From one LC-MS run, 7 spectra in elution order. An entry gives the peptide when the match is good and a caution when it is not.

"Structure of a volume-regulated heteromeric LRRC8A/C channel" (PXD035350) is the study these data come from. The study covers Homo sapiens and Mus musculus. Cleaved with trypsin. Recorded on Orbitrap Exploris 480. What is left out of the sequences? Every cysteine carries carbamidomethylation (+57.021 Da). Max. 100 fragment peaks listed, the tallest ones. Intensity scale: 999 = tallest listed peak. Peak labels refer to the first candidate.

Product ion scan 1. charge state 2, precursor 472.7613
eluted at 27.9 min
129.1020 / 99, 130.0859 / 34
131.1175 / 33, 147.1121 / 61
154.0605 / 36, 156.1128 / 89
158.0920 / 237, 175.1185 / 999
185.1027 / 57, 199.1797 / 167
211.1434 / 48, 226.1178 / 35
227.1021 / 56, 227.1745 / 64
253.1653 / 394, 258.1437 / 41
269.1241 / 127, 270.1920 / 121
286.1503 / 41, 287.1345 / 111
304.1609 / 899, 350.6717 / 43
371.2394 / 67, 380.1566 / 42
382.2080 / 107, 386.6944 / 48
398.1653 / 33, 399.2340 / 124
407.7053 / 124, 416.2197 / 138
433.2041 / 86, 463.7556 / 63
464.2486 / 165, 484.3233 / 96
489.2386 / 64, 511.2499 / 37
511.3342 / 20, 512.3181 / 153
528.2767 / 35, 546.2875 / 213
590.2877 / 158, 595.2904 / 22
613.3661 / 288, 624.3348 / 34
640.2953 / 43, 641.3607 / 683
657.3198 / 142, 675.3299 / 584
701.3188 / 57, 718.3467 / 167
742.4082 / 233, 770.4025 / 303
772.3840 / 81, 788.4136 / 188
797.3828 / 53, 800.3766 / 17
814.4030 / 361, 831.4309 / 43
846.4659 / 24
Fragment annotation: 175.12 is y1; 304.16 is y2; 433.20 is y3; 546.29 is y4; 675.33 is y5; 831.43 is y6; 416.22 is y6^2+; 270.19 is b2; 399.23 is b3; 512.32 is b4; 641.36 is b5; 770.40 is b6; 158.09 is y1-NH3; 286.15 is y2-H2O; 287.13 is y2-NH3; 528.28 is y4-H2O; 657.32 is y5-H2O; 814.40 is y6-NH3; 407.71 is y6-NH3^2+; 253.17 is b2-NH3; 382.21 is b3-NH3; 624.33 is b5-NH3; 371.24 is a3; 484.32 is a4; 613.37 is a5; 742.41 is a6; 463.76 is precursor-H2O^2+; 464.25 is precursor-NH3^2+
Likeliest peptide: IRELEER (confidence 0.85) / something else (confidence 0.15)
Modifications: none
Molecular formula: C39H69N13O14
Calculated mass: 943.5087 Da
Order not shown by the fragments: none

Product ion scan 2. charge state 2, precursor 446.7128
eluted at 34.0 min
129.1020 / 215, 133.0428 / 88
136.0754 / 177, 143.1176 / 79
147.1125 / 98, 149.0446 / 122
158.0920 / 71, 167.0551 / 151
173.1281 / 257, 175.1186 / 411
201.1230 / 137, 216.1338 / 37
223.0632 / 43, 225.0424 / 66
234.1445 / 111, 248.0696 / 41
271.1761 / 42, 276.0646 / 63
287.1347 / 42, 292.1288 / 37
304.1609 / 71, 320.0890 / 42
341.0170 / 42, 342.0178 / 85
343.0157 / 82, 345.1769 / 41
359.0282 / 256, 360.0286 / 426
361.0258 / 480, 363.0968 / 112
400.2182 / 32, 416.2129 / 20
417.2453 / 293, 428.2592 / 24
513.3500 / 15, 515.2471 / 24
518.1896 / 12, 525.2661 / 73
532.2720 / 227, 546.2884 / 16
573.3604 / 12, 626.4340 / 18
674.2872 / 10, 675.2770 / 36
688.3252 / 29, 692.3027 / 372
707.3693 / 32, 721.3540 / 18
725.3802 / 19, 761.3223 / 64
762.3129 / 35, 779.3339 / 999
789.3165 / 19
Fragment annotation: 175.12 is y1; 304.16 is y2; 417.25 is y3; 532.27 is y4; 692.30 is y5; 779.33 is y6; 201.12 is b2; 158.09 is y1-NH3; 287.13 is y2-NH3; 400.22 is y3-NH3; 515.25 is y4-NH3; 674.29 is y5-H2O; 675.28 is y5-NH3; 761.32 is y6-H2O; 762.31 is y6-NH3; 173.13 is a2; 248.07 is int. SC; 276.06 is int. CD; 363.10 is int. SCD; 518.19 is int. CDLE; 133.04 is imm(C(cam))
Likeliest peptide: ISCDLER (confidence 0.85) / LSCDLER (confidence 0.15)
The I/L forms fit the peaks equally well.
Modifications: only the fixed ones
Molecular formula: C35H61N11O14S
Calculated mass: 891.4120 Da
Specificity: one end was not made by the enzyme
Order not shown by the fragments: none

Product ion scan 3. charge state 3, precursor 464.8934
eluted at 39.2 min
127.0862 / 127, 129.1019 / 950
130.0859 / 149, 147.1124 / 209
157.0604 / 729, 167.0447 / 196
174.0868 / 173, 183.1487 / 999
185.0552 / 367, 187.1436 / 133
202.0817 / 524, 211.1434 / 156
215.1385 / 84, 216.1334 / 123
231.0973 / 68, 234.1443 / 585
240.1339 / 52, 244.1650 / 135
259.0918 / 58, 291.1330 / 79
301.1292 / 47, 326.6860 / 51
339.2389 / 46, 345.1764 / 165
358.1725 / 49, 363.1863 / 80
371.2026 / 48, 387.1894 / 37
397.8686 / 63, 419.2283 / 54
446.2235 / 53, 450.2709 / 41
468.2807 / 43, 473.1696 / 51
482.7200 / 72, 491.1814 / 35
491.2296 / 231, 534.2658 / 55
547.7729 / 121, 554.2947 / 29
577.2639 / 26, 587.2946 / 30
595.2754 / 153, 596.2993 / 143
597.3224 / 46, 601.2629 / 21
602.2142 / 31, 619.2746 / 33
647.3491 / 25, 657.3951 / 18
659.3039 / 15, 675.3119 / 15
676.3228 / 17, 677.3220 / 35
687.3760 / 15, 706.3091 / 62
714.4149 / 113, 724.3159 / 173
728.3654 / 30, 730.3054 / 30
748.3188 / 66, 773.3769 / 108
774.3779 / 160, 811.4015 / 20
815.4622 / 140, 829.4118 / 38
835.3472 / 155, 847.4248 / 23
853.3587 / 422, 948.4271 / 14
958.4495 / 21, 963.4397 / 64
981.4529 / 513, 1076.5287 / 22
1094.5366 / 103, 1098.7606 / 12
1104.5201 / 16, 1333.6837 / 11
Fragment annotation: 147.11 is y1; 234.14 is y2; 363.19 is y3; 595.28 is y5; 724.32 is y6; 853.36 is y7; 981.45 is y8; 491.23 is y8^2+; 1094.54 is y9; 547.77 is y9^2+; 596.30 is y10^2+; 397.87 is y10^3+; 202.08 is b2; 129.10 is y1-H2O; 130.09 is y1-NH3; 216.13 is y2-H2O; 345.18 is y3-H2O; 446.22 is y4-H2O; 577.26 is y5-H2O; 706.31 is y6-H2O; 835.35 is y7-H2O; 963.44 is y8-H2O; 482.72 is y8-NH3^2+; 1076.53 is y9-H2O; 587.29 is y10-H2O^2+; 185.06 is b2-NH3; 174.09 is a2; 183.15 is int. PI-CO; 211.14 is int. PI; 231.10 is int. TE; 259.09 is int. EE; 339.24 is int. PIK; 387.19 is int. KEE; 468.28 is int. PIKE; 491.18 is int. EEMT; 597.32 is int. PIKEE; 728.37 is int. PIKEEM
Likeliest peptide: SNPIKEEMTESK (confidence 0.99)
Modifications: none
Molecular formula: C57H97N15O23S
Calculated mass: 1391.6602 Da
Specificity: one end was not made by the enzyme
Order not shown by the fragments: S1-N2, M8-T9

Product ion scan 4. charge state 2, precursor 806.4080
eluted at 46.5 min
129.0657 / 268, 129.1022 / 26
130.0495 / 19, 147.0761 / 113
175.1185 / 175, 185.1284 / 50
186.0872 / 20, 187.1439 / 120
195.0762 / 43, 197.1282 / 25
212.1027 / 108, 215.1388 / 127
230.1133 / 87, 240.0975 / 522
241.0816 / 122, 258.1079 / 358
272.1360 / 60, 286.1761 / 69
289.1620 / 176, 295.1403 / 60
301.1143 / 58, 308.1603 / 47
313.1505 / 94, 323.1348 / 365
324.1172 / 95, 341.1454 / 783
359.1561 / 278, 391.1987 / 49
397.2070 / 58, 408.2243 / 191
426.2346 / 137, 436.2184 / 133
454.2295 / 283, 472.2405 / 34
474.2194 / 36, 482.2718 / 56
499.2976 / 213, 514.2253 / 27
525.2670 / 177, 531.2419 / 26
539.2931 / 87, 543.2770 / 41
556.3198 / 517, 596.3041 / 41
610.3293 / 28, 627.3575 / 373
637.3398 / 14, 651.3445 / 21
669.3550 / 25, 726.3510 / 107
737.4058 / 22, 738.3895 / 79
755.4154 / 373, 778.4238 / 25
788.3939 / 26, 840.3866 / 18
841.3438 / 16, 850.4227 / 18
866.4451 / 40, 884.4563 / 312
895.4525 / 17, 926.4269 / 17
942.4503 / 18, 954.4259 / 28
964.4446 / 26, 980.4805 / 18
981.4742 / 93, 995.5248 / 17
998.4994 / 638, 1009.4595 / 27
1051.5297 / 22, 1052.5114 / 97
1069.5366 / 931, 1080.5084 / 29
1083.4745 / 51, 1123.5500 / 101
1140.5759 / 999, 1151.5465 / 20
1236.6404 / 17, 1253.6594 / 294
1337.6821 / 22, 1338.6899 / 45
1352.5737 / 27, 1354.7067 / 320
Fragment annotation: 175.12 is y1; 289.16 is y2; 499.30 is y4; 556.32 is y5; 627.36 is y6; 755.42 is y7; 884.46 is y8; 998.50 is y9; 1069.54 is y10; 1140.58 is y11; 1253.66 is y12; 1354.71 is y13; 258.11 is b2; 359.16 is b3; 472.24 is b4; 543.28 is b5; 272.14 is y2-NH3; 482.27 is y4-NH3; 539.29 is y5-NH3; 610.33 is y6-NH3; 738.39 is y7-NH3; 866.45 is y8-H2O; 981.47 is y9-NH3; 1051.53 is y10-H2O; 1052.51 is y10-NH3; 1123.55 is y11-NH3; 1236.64 is y12-NH3; 1337.68 is y13-NH3; 240.10 is b2-H2O; 241.08 is b2-NH3; 341.15 is b3-H2O; 454.23 is b4-H2O; 525.27 is b5-H2O; 596.30 is b6-H2O; 230.11 is a2; 129.07 is int. AG; 185.13 is int. LA; 186.09 is int. AN; 187.14 is int. TL-CO; 197.13 is int. TL-H2O; 215.14 is int. TL; 286.18 is int. TLA
Likeliest peptide: EQTLAANEQAGPINR (confidence 0.99)
Modifications: none
Molecular formula: C66H110N22O25
Calculated mass: 1610.8012 Da
Specificity: one end was not made by the enzyme
Order not shown by the fragments: E1-Q2, P12-I13

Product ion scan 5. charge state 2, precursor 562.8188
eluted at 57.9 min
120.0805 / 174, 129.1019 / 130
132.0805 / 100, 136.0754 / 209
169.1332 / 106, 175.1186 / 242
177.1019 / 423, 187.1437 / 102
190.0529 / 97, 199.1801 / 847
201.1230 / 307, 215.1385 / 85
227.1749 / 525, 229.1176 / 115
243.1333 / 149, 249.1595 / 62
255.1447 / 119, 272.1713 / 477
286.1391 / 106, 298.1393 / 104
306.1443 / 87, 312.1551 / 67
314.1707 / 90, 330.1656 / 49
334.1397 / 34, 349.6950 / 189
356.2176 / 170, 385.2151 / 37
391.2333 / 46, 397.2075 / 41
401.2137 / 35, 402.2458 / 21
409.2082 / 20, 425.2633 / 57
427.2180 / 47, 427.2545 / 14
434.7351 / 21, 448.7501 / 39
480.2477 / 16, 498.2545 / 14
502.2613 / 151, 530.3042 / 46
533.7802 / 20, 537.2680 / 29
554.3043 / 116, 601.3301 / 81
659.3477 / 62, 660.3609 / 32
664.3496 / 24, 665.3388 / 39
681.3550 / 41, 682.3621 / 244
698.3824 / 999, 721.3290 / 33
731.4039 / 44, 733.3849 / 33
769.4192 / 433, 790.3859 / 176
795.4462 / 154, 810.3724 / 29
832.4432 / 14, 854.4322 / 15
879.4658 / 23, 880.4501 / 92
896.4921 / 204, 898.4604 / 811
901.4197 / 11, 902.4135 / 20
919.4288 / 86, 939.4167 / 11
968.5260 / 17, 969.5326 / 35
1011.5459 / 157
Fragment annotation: 175.12 is y1; 272.17 is y2; 401.21 is y3; 502.26 is y4; 601.33 is y5; 698.38 is y6; 349.70 is y6^2+; 769.42 is y7; 385.22 is y7^2+; 898.46 is y8; 1011.55 is y9; 227.17 is b2; 356.22 is b3; 427.25 is b4; 255.14 is y2-NH3; 681.36 is y6-NH3; 880.45 is y8-H2O; 199.18 is a2; 554.30 is precursor-NH3^2+; 201.12 is int. VT; 215.14 is int. LE-CO; 243.13 is int. LE; 298.14 is int. EAP; 312.16 is int. VTE-H2O; 314.17 is int. LEA; 330.17 is int. VTE; 397.21 is int. EAPV; 427.22 is int. PVTE
Likeliest peptide: ILEAPVTEPR (confidence 0.99)
Modifications: none
Molecular formula: C50H85N13O16
Calculated mass: 1123.6237 Da
Specificity: one end was not made by the enzyme
Order not shown by the fragments: none

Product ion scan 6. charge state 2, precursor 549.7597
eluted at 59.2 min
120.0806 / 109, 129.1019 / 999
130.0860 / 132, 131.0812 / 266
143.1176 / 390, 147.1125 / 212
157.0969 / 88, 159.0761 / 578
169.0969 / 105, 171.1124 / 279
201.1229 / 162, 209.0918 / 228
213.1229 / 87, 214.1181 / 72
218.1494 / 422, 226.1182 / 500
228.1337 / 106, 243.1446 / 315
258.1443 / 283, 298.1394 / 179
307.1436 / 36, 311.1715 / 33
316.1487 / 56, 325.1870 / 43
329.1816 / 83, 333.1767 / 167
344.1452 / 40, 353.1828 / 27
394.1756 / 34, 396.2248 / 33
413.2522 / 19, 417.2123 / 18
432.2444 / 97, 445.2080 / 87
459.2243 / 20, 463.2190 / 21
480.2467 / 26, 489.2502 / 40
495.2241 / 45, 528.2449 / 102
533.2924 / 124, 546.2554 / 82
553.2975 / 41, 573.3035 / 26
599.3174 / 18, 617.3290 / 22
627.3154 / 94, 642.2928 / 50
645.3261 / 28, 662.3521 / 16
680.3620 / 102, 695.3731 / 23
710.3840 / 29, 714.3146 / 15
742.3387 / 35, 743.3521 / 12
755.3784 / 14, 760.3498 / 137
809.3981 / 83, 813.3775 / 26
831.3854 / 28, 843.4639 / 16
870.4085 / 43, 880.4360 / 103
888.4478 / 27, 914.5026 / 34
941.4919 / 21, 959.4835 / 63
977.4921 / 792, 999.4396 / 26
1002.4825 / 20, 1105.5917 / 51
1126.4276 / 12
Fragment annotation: 147.11 is y1; 307.14 is y2; 394.18 is y3; 495.22 is y4; 642.29 is y5; 755.38 is y6; 870.41 is y7; 999.44 is y8; 344.15 is b3; 129.10 is y1-H2O; 130.09 is y1-NH3; 201.12 is a2; 316.15 is a3; 120.08 is imm(F)
Likeliest peptide: VEDIFTSCK (confidence 0.90)
Modifications: only the fixed ones
Molecular formula: C47H75N11O17S
Calculated mass: 1097.5063 Da
Specificity: one end was not made by the enzyme
Order not shown by the fragments: none

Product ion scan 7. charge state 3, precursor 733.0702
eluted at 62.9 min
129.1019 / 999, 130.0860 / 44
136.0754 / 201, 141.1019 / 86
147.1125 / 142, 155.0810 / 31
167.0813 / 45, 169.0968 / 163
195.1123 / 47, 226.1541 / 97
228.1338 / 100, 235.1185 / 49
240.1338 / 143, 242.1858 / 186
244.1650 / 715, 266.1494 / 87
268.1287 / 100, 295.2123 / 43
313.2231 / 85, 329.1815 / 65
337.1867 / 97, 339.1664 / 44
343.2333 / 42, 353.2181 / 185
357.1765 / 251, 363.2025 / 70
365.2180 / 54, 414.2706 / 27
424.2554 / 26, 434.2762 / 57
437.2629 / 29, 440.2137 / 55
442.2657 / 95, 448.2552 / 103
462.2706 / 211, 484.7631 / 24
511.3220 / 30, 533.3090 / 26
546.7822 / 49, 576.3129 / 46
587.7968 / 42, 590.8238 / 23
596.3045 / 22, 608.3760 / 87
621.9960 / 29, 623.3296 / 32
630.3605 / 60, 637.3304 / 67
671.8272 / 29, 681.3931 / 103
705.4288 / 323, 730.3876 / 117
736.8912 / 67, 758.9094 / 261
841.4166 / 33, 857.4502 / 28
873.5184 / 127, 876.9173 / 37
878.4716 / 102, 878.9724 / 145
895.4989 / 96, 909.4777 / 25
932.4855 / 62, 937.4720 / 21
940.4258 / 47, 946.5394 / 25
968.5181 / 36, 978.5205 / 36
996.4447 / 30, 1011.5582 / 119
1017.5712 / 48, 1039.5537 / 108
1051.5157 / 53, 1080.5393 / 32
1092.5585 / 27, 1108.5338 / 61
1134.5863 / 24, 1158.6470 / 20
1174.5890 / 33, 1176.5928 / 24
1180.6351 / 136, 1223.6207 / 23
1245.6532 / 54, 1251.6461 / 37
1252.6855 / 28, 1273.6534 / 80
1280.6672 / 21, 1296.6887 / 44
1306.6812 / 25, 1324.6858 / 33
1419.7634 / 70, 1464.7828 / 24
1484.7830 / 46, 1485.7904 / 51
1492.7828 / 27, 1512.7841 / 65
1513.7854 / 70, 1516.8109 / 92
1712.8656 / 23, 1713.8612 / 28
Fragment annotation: no ion series assigned
Likeliest peptide: not identified